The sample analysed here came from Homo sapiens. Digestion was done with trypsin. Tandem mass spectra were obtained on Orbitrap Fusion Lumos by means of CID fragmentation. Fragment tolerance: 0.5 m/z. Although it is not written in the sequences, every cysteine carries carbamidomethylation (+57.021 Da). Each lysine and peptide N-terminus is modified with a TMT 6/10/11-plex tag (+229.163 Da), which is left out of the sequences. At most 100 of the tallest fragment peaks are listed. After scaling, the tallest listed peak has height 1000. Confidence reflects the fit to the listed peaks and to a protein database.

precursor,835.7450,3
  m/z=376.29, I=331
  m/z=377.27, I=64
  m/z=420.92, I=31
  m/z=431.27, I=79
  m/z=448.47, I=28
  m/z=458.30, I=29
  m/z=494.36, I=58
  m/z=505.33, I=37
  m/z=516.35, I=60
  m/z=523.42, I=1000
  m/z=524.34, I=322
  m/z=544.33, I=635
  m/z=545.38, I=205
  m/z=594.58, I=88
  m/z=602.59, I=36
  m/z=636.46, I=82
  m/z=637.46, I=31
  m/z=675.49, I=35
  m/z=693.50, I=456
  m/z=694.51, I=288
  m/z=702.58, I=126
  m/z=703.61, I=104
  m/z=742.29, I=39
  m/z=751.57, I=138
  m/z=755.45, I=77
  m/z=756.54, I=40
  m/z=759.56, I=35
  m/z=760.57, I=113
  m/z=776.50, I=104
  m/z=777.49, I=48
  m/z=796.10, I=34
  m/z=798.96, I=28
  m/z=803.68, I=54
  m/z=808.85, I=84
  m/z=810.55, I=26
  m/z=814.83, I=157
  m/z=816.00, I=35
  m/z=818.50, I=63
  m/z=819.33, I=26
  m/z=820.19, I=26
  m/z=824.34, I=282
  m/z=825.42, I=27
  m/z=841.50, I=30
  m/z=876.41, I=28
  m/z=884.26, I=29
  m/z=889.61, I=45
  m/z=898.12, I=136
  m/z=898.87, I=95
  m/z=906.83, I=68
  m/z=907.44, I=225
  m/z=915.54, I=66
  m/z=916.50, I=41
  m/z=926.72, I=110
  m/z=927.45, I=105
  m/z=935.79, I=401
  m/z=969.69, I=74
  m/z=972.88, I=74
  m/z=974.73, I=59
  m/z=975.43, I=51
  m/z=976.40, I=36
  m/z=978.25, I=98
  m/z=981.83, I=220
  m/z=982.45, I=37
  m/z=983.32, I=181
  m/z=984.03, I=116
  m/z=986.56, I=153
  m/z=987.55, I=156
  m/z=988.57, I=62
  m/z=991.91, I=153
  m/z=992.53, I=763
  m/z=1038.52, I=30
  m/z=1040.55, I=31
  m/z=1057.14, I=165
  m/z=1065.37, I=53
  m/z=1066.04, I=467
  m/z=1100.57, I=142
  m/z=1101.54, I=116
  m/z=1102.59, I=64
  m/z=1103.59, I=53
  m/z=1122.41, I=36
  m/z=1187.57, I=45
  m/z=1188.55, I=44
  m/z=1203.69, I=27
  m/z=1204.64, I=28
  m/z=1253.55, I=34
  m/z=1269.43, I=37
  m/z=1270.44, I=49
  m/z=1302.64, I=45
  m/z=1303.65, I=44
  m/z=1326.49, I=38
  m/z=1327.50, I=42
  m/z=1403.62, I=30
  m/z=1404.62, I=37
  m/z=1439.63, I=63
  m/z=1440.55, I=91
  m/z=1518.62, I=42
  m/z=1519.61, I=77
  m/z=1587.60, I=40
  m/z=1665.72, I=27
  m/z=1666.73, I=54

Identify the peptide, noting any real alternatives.
SNLPNCANSDTDFM(+15.99)GLFK (99%)

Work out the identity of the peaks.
{"y2": 523.42, "b3": 544.33, "y4": 693.50, "b15^2": 935.79, "y1": 376.29, "y2+i": 524.34, "b13-18^2": 824.34, "y15^2": 981.83, "b3+i": 545.38, "y6": 987.55, "b16^2": 991.91, "b7": 986.56, "b8": 1100.57, "y11-18^2 or b12-17^2": 751.57, "b14-18^2": 898.12, "b11^2": 702.58, "b8+i": 1101.54, "y11^2": 760.57, "b15-18^2": 926.72, "b9^2": 594.58, "y3": 636.46, "b2": 431.27, "b5": 755.45, "b6": 915.54, "y1+i": 377.27, "y6+i": 988.57, "a3": 516.35, "b9": 1187.57, "b10": 1302.64, "b10+i": 1303.65, "b12": 1518.62, "b6+i": 916.50, "b5+i": 756.54, "y2-18": 505.33, "y4-18": 675.49, "y12^2": 796.10, "y3+i": 637.46, "b11": 1403.62, "y8": 1203.69, "b13": 1665.72}

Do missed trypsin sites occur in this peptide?
None were missed.

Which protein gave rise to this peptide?
Beta/gamma crystallin domain-containing protein 1 (CRYBG1, Q9Y4K1), residues 1379 to 1396.